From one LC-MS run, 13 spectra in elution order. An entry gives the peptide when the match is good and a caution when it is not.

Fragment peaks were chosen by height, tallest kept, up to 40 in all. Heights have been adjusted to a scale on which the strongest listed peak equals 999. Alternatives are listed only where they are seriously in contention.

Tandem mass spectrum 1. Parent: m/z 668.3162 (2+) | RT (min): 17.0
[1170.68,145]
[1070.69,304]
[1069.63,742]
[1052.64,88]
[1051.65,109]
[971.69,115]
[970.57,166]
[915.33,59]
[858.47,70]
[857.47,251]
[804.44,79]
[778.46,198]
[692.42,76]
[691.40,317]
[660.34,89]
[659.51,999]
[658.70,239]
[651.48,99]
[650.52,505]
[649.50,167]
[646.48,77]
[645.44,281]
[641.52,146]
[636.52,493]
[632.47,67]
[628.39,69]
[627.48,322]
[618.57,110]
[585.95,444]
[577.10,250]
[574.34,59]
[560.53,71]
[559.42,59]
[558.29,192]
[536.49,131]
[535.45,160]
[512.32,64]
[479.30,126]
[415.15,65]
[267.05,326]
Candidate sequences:
* YKEHSPDLVTM(+15.99): 99%
Peak assignments: 267.05: y2 | 479.30: y4 | 535.45: b9++ | 558.29: b4 | 559.42: b4 iso1 | 585.95: b10++ | 645.44: b5 | 646.48: b5 iso1 | 659.51: parent-H2O++ | 691.40: y6 | 692.42: y6 iso1 | 778.46: y7 | 857.47: b7 | 858.47: b7 iso1 | 970.57: b8 | 971.69: b8 iso1 | 1051.65: b9-H2O | 1052.64: b9-H2O iso1 | 1069.63: b9 | 1070.69: b9 iso1 | 1170.68: b10

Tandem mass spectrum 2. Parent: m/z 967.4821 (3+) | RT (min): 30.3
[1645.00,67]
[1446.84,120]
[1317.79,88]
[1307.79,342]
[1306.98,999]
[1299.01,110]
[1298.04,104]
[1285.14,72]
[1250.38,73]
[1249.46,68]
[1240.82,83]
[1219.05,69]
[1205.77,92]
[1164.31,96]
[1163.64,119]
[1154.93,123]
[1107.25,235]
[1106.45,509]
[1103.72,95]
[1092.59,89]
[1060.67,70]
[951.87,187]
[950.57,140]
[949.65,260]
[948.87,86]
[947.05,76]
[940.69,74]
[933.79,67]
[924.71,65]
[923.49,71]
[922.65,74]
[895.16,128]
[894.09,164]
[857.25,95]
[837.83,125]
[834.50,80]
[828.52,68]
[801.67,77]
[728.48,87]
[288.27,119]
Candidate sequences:
* TTENQNPLVLDKN(+0.98)EEISQQKADDIR isolated at M+1: 65%
* TTENQ(+0.98)NPLVLDKN(+0.98)EEISQQKADDIR: 5%
* TTEN(+0.98)QNPLVLDKN(+0.98)EEISQQKADDIR: 5%
Peak assignments (top candidate): 288.27: y2 | 828.52: y7-NH3 | 837.83: y14++ | 933.79: y24+++ | 951.87: y16++ | 1060.67: y9 | 1106.45: y19++ | 1154.93: y20-H2O++ or y20-NH3++ | 1163.64: y20++ | 1249.46: b22++ | 1285.14: y22++ | 1298.04: b23-H2O++ or b23-NH3++ | 1306.98: b23++

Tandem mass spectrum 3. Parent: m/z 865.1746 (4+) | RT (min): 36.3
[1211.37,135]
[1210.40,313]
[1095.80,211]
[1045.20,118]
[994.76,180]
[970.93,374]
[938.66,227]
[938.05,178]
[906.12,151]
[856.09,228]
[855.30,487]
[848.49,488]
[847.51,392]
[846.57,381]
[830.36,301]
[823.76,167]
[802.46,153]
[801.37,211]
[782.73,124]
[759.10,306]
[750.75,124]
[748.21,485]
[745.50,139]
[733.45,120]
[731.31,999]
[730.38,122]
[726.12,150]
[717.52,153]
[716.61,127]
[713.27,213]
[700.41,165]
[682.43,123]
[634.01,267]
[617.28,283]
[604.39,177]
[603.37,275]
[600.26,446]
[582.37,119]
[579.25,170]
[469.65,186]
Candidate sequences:
* RIETGMIHVN(+0.98)DTTINDEPNVAFGGEKQSGLGR isolated at M+1: 60%
* RIETGMIHVNDTTINDEPN(+0.98)VAFGGEKQSGLGR isolated at M+1: 25%
Peak assignments (top candidate): 469.65: b8++ | 617.28: y6 | 745.50: y7 | 759.10: y15++ | 801.37: b7 | 823.76: y16++ or b22+++ | 938.05: y18++ | 970.93: b17++ | 994.76: y19++ | 1045.20: y20++ | 1095.80: y21++ | 1210.40: y23++

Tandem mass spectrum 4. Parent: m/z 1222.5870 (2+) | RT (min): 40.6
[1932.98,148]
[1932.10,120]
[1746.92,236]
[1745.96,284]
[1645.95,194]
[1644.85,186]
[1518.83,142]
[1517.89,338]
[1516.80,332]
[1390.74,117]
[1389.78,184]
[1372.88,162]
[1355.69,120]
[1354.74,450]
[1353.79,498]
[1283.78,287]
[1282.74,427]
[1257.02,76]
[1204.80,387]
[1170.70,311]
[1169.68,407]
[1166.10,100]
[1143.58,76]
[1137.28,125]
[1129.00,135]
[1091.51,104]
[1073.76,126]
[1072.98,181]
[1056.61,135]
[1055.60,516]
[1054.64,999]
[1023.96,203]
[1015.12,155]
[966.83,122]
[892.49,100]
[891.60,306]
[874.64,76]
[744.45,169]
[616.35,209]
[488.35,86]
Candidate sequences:
* LGQVN(+0.98)GETQYALDYFKQESPR: 60%
* LGQVNGETQ(+0.98)YALDYFKQESPR: 20%
* LGQ(+0.98)VNGETQYALDYFKQESPR: 10%
Peak assignments (top candidate): 488.35: y4 | 616.35: y5 | 744.45: y6 | 874.64: y7-NH3 | 891.60: y7 | 892.49: y7 iso1 | 966.83: y16++ | 1015.12: y17-H2O++ | 1023.96: y17++ | 1054.64: y8 | 1055.60: y8 iso1 | 1091.51: b10 | 1166.10: y20++ | 1169.68: y9 | 1170.70: y9 iso1 | 1282.74: y10 | 1283.78: y10 iso1 | 1353.79: y11 | 1354.74: y11 iso1 | 1390.74: b13 | 1516.80: y12 | 1517.89: y12 iso1 | 1644.85: y13 | 1645.95: y13 iso1 | 1745.96: y14 | 1746.92: y14 iso1 | 1932.10: y16 | 1932.98: y16 iso1

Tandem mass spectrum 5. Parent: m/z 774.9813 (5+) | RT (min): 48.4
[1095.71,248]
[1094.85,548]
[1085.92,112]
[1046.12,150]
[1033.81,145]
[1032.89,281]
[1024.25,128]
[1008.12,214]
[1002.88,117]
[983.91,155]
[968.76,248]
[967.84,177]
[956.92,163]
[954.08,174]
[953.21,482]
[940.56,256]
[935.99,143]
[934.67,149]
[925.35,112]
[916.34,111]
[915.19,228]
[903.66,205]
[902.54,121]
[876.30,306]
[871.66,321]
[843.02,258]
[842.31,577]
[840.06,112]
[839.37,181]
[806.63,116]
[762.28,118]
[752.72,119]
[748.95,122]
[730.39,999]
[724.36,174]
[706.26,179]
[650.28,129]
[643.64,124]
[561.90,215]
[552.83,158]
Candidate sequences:
* IPLKQPDWDKDQ(+0.98)FAPSVYDENHPIGEIYQDIAK: 35%
* IPLKQPDWDKDQFAPSVYDENHPIGEIYQDIAK isolated at M+1: 15%
* IPLKQPDWDKDQFAPSVYDEN(+0.98)HPIGEIYQDIAK: 15%
* IPLKQPDWDKDQFAPSVYDENHPIGEIYQ(+0.98)DIAK: 10%
Peak assignments (top candidate): 730.39: y19+++ | 842.31: b14++ | 871.66: y15++ | 934.67: b16++ | 953.21: y16++ | 983.91: b17++ | 1002.88: y17++ | 1046.12: y18++ | 1094.85: y19++

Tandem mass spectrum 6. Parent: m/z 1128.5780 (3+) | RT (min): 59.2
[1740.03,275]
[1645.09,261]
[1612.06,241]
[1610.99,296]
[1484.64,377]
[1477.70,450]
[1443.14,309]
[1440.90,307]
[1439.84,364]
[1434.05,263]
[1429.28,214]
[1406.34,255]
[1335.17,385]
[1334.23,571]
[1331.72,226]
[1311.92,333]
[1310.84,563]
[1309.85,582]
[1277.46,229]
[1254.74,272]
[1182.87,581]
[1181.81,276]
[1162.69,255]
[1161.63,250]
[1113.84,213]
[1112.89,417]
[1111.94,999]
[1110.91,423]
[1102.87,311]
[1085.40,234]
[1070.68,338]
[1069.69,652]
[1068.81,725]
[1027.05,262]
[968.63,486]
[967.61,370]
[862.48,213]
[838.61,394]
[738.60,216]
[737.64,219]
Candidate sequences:
* GLEMASKNSQDGISLIQ(+0.98)TAEGALTETHAILQR: 50%
* GLEMASKNSQDGISLIQTAEGALTETHAILQ(+0.98)R: 15%
Peak assignments (top candidate): 737.64: y6 | 838.61: y7 | 967.61: y8 | 1027.05: y19++ | 1068.81: y9 | 1161.63: b11 | 1181.81: y10 | 1277.46: y24++ | 1309.85: y12 | 1310.84: y12 iso1 | 1331.72: b13 | 1334.23: y25++ | 1477.70: y28++ | 1484.64: b29++ | 1610.99: y15 | 1612.06: y15 iso1 | 1645.09: b16 | 1740.03: y16

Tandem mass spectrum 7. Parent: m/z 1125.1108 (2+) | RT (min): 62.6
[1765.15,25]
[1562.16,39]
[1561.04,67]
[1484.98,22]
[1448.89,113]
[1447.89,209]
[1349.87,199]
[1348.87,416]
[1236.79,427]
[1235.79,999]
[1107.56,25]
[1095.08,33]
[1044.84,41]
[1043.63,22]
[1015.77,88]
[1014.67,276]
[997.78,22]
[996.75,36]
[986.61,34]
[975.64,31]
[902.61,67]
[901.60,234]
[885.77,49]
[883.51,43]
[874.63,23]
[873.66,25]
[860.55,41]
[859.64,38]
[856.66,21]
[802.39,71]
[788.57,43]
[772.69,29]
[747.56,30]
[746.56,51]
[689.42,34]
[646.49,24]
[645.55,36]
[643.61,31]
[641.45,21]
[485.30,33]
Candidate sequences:
* LLEEGFIVLPYTSDDVVLAR: 90%
Peak assignments: 485.30: b4 | 689.42: b6 | 802.39: b7 | 856.66: y8-H2O | 873.66: a8 | 883.51: b8-H2O | 901.60: b8 | 902.61: b8 iso1 | 975.64: y9 | 986.61: a9 | 996.75: b9-H2O | 997.78: b9-H2O iso1 | 1014.67: b9 | 1015.77: b9 iso1 | 1235.79: y11 | 1236.79: y11 iso1 | 1348.87: y12 | 1349.87: y12 iso1 | 1447.89: y13 | 1448.89: y13 iso1 | 1561.04: y14 | 1562.16: y14 iso1 | 1765.15: y16

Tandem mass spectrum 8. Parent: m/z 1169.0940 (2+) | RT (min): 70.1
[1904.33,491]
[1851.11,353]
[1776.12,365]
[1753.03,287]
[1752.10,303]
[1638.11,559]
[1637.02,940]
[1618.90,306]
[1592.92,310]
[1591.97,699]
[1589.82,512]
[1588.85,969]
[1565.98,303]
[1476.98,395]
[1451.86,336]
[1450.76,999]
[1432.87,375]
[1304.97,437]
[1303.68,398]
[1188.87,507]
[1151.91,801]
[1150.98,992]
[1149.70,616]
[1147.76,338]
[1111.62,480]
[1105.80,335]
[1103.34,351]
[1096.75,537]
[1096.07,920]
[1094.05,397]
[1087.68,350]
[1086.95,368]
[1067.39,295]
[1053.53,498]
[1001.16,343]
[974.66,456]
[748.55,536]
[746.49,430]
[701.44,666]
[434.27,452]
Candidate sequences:
* DATKAVDSVFDTILDALKN(+0.98)GDK: 90%
Peak assignments: 434.27: y4 | 701.44: b7 | 746.49: y7 | 974.66: y9 | 1067.39: y20-H2O++ | 1087.68: y10 | 1111.62: y21++ | 1149.70: b11 | 1188.87: y11 | 1303.68: y12 | 1450.76: y13 | 1451.86: y13 iso1 | 1476.98: b14 | 1591.97: b15 | 1592.92: b15 iso1 | 1637.02: y15 | 1638.11: y15 iso1 | 1752.10: y16 | 1753.03: y16 iso1 | 1776.12: b17 | 1851.11: y17 | 1904.33: b18

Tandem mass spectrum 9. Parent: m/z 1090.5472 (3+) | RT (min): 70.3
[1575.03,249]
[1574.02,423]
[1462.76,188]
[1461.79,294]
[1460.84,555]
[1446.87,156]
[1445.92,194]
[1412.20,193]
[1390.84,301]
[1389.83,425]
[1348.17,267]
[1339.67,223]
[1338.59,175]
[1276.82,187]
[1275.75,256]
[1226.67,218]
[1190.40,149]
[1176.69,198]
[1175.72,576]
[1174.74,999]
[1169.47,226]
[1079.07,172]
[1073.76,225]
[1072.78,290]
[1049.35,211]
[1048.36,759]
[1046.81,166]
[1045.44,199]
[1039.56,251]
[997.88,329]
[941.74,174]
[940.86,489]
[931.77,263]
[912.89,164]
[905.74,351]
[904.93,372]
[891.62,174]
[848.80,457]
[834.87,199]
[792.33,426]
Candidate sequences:
* NEGFKELLNTLADHLLAN(+0.98)TPADVEEAMGQK: 25%
* NEGFKELLNTLADHLLANTPADVEEAMGQK isolated at M+1: 25%
* NEGFKELLN(+0.98)TLADHLLANTPADVEEAMGQK: 20%
Peak assignments (top candidate): 792.33: y7 or b14++ | 848.80: b15++ | 891.62: y8 | 931.77: b8 or b17-H2O++ | 940.86: b17++ | 1174.74: y11 | 1175.72: y11 iso1 | 1190.40: b22++ | 1226.67: y23++ | 1275.75: y12 | 1276.82: y12 iso1 | 1348.17: y25++ | 1412.20: y26++ | 1445.92: b13 | 1446.87: b13 iso1 | 1460.84: b27-H2O++

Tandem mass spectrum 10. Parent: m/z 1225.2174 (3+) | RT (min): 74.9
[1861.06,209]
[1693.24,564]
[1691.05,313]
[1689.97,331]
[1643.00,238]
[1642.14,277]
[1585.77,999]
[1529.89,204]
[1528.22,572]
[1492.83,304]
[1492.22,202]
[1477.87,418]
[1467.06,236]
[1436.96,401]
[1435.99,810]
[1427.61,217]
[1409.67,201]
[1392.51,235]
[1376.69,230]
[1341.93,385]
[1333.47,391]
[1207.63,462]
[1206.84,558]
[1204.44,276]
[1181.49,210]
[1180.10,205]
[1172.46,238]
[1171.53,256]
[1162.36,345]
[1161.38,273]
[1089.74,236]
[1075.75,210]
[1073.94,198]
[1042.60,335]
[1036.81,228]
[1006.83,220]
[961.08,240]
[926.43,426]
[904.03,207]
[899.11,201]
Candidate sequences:
* NSSTIDALSTMVMEGSMVKVISWYDN(+0.98)ESGYSNR isolated at M+1: 45%
* N(+0.98)SSTIDALSTMVMEGSMVKVISWYDN(+0.98)ESGYSNR: 20%
* N(+0.98)SSTIDALSTMVMEGSMVKVISWYDNESGYSN(+0.98)R: 15%
Peak assignments (top candidate): 1042.60: y9 | 1161.38: y20++ | 1341.93: y23++ | 1392.51: y24++ | 1427.61: y25-NH3++ or y25-H2O++ | 1435.99: y25++ | 1492.83: y26++ | 1528.22: y27++ | 1585.77: y28++ | 1642.14: y29++ | 1693.24: y30++ or b31++

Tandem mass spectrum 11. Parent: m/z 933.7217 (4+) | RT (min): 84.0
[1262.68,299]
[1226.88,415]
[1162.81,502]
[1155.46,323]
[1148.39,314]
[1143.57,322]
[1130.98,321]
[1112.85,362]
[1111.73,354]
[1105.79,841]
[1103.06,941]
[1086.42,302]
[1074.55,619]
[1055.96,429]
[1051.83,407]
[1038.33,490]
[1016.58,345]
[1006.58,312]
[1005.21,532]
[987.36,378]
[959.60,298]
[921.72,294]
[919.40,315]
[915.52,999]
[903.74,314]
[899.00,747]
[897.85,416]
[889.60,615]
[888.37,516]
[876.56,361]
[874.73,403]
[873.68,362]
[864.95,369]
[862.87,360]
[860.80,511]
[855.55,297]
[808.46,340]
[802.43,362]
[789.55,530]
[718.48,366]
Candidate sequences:
* GMAEMQKGGVIMDVINAEQAKIAEEAGAVAVMALER isolated at M+1: 75%
* GMAEMQKGGVIMDVIN(+0.98)AEQAKIAEEAGAVAVMALER: 5%
Peak assignments (top candidate): 718.48: y6 | 789.55: y7 | 873.68: b17++ | 888.37: y8 | 959.60: y9 | 1016.58: y10 | 1086.42: y21++

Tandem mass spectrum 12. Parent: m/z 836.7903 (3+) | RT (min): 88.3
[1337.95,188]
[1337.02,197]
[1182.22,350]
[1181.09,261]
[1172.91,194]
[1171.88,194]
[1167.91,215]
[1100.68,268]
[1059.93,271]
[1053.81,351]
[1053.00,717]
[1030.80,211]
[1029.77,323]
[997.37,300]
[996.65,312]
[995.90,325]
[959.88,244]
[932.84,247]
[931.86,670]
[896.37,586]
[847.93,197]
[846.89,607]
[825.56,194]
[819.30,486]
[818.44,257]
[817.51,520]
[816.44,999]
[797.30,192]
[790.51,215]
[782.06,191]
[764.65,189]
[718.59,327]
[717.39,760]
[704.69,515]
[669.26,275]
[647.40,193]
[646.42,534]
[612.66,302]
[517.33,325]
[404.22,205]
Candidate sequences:
* AIVVQ(+0.98)EAQKQAGIAANVVAEINDR: 30%
* AIVVQEAQKQ(+0.98)AGIAANVVAEINDR: 25%
* AIVVQEAQ(+0.98)KQAGIAANVVAEINDR: 20%
Peak assignments (top candidate): 404.22: y3 | 517.33: y4 | 612.66: b12++ | 646.42: y5 | 647.40: y5 iso1 | 669.26: b13++ | 717.39: y6 | 718.59: y6 iso1 | 797.30: b16++ | 816.44: y7 | 817.51: y7 iso1 | 846.89: b17++ | 896.37: b18++ | 931.86: b19++ | 1029.77: y9 | 1030.80: y9 iso1 | 1053.00: b21++ | 1100.68: y10 | 1167.91: b23++

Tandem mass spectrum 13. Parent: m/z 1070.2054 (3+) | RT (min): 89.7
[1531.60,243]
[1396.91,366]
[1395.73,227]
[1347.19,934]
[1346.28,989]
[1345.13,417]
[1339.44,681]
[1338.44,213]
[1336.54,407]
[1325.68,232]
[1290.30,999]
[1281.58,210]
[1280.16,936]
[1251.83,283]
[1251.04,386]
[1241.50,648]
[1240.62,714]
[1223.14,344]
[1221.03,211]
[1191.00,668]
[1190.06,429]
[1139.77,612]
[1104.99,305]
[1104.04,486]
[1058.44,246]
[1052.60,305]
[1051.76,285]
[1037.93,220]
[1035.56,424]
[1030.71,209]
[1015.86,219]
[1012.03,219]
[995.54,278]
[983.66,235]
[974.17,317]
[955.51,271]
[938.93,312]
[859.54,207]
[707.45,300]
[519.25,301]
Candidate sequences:
* GMDIVIVTTAN(+0.98)TDEEARELLTQVGMPFQK isolated at M+1: 90%
Peak assignments: 519.25: y4 | 707.45: y6 | 938.93: y16++ | 974.17: b18++ | 983.66: b10-H2O | 1030.71: b19++ | 1035.56: y9 | 1037.93: y18-H2O++ or y18-NH3++ | 1104.04: y19++ | 1139.77: y20++ | 1190.06: y21++ | 1240.62: y22++ | 1251.04: b23++ | 1281.58: y23-H2O++ or y23-NH3++ | 1290.30: y23++ | 1345.13: b25++ | 1531.60: b28++

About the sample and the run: The sample material stems from Bacillus subtilis subsp. subtilis str. 168. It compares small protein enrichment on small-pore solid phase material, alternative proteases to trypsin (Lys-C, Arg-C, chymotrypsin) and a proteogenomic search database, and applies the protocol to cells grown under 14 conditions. Protein cleavage by trypsin. Fragmentation method: CID. Fragments were measured at unit resolution, so match them within 0.5 m/z.